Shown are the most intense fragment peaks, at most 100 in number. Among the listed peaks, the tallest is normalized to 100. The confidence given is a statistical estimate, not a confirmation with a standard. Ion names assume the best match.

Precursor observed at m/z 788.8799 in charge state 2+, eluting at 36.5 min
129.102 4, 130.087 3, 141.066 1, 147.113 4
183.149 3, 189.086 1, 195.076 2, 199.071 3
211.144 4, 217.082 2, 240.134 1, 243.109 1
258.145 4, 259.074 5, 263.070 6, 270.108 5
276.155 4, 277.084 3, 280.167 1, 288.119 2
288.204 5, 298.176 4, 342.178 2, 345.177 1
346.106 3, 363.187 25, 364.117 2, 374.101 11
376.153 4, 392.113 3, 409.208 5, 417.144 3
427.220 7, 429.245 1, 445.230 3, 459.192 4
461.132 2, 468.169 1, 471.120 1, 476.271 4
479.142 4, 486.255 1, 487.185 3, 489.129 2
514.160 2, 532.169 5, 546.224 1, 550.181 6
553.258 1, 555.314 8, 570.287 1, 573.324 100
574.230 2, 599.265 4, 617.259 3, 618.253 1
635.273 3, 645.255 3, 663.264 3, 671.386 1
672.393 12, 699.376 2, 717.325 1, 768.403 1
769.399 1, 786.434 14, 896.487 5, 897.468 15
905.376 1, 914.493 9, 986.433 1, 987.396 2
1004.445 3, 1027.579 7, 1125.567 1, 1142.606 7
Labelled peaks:
y1: 147.113
y2: 276.155
y3: 363.187
y4: 476.271
y5: 573.324
y6: 672.393
y7: 786.434
y8: 914.493
y9: 1027.579
y10: 1142.606
b3: 288.119
b5: 550.181
b6: 663.264
y1-H2O: 129.102
y1-NH3: 130.087
y2-H2O: 258.145
y3-H2O: 345.177
y5-H2O: 555.314
y8-H2O: 896.487
y8-NH3: 897.468
b2-H2O: 141.066
b3-H2O: 270.108
b4-H2O: 417.144
b5-H2O: 532.169
b6-CH4SO: 599.265
b6-H2O: 645.255
b9-H2O: 986.433
a6: 635.273
PL-CO internal: 183.149
SE-CO internal: 189.086
SE-H2O internal: 199.071
PL internal: 211.144
SE internal: 217.082
QN internal: 243.109
EM[Oxidation]-H2O internal: 259.074
M[Oxidation]D internal: 263.070
EM[Oxidation] internal: 277.084
PLS-H2O internal: 280.167
PLS internal: 298.176
QNV internal: 342.178
SEM[Oxidation]-H2O internal: 346.106
SEM[Oxidation] internal: 364.117
EM[Oxidation]D-H2O internal: 374.101
M[Oxidation]DI internal: 376.153
EM[Oxidation]D internal: 392.113
PLSE internal: 427.220
SEM[Oxidation]D internal: 479.142
Best hit: ASEM[Oxidation]DIQNVPLSEK, 0.99
Modified residues: oxidation on M4; Formula: C65H109N17O26S; Calculated mass: 1575.7450 Da; Backbone bonds with an ion: 11 of 13; Protein match: Protein Mis18-beta (OIP5, O43482); Stretches of unproven order: A1-E3

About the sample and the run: In terms of species, the sample is from Homo sapiens. Tandem mass spectra were obtained by HCD.